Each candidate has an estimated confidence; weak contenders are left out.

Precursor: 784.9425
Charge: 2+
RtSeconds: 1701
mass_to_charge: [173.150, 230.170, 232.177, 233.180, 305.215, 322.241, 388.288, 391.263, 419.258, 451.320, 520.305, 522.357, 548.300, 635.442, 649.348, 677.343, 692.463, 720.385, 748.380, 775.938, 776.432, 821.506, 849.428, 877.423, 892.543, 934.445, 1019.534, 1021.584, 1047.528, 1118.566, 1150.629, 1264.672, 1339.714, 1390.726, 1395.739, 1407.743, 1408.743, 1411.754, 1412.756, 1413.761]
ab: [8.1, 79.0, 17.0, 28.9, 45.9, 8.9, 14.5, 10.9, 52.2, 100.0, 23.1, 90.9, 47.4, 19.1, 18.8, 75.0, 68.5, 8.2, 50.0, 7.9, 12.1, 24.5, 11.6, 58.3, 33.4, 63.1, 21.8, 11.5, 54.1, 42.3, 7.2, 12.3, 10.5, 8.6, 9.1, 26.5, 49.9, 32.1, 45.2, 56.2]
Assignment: [TMTpro]-NEEAEGLAK[TMTpro]
Probability: 99%
Close rivals: nothing close
Modifications: a TMTpro tag on the N-terminus and a TMTpro tag on K9
Elemental formula: C55[13C]14H115N13[15N]4O23
Theoretical neutral mass: 1567.8703 Da
Bonds covered: 8 of 8
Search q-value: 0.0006
Species: Rattus norvegicus
Order not shown by the fragments: none
Peak assignments: whole tag (305.22); a1 (391.26); b1 (419.26); y1 (451.32); a2 (520.31); y2 (522.36); b2 (548.30); y3 (635.44); a3 (649.35); b3 (677.34); y4 (692.46); a4 (720.39); b4 (748.38); precursor-H2O(2+) (775.94); precursor-NH3(2+) (776.43); y5 (821.51); a5 (849.43); b5 (877.42); y6 (892.54); b6 (934.45); a7 (1019.53); y7 (1021.58); b7 (1047.53); b8 (1118.57); y8 (1150.63)

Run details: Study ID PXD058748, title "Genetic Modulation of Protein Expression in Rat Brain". The biological material was derived from Rattus norvegicus. Recorded for this sample: material: whole brain. Peptides were generated by digestion with trypsin. Mass spectrometer Orbitrap Fusion, fragmentation HCD.